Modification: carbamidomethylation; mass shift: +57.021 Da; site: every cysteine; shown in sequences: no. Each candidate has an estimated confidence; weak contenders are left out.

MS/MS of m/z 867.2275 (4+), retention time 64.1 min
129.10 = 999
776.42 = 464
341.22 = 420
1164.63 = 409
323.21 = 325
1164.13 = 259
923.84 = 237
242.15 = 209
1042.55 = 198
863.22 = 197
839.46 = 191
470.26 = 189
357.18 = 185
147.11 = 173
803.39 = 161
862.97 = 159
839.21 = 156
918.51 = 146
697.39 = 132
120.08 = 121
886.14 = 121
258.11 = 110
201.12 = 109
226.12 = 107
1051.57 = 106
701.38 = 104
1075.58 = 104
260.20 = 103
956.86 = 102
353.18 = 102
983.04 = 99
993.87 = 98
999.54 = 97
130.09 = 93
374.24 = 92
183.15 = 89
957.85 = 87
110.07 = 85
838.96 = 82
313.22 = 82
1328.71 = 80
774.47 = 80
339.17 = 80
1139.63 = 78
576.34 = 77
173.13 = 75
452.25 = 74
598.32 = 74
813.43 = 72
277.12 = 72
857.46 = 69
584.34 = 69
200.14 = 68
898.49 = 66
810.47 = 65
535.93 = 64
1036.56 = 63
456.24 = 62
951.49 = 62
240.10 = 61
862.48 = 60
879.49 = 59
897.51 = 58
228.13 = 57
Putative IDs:
1) [Acetyl]-AKVEQVLSLEPQHELKFRGPFTDVVTTNLK, probability 0.90
Mods: acetylation on the N-terminus
Elemental formula: C157H253N41O47
Calculated mass: 3464.8668 Da
Intensity explained: 87%
Cleavages seen: 17 of 29
Protein match: Vesicle-associated membrane protein-associated protein B/C (VAPB, O95292)
Observed mass: 3464.881 Da
Residues the ladder does not order: L9-E10, P11-Q12, L15-D23
Labelled peaks: 110.07: imm H, 120.08: imm F, 129.10: y1-H2O, 130.09: y1-NH3, 147.11: y1, 173.13: internal-LS-CO, 200.14: internal-QV-CO, 201.12: internal-LS, 226.12: internal-PQ, 228.13: internal-QV, 240.10: internal-EQ-H2O, 242.15: b2, 258.11: internal-EQ, 260.20: y2, 313.22: a3, 323.21: b3-H2O, 339.17: internal-VEQ-H2O, 341.22: b3, 357.18: internal-VEQ, 374.24: y3, 452.25: b4-H2O, 456.24: internal-VEQV, 470.26: b4, 576.34: y5, 598.32: b5, 697.39: b6, 701.38: y18^3+, 774.47: y7, 776.42: y20^3+, 810.47: b7, 838.96: y29^4+, 839.21: y29^4+ isotope, 839.46: y29^4+ 2nd isotope, 862.97: precursor-NH3^4+, 863.22: precursor-NH3^4+ isotope, 879.49: b8-H2O, 886.14: y23^3+, 897.51: b8, 918.51: y16^2+, 923.84: y24^3+, 956.86: y25^3+, 983.04: y17^2+, 999.54: y26^3+, 1042.55: y27^3+, 1051.57: y18^2+, 1075.58: y28^3+, 1139.63: b10, 1164.13: y20^2+, 1164.63: y20^2+ isotope, 1328.71: y23^2+

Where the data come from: The analysed material came from Homo sapiens. Cleavage enzyme: trypsin. Tandem mass spectra were obtained by HCD.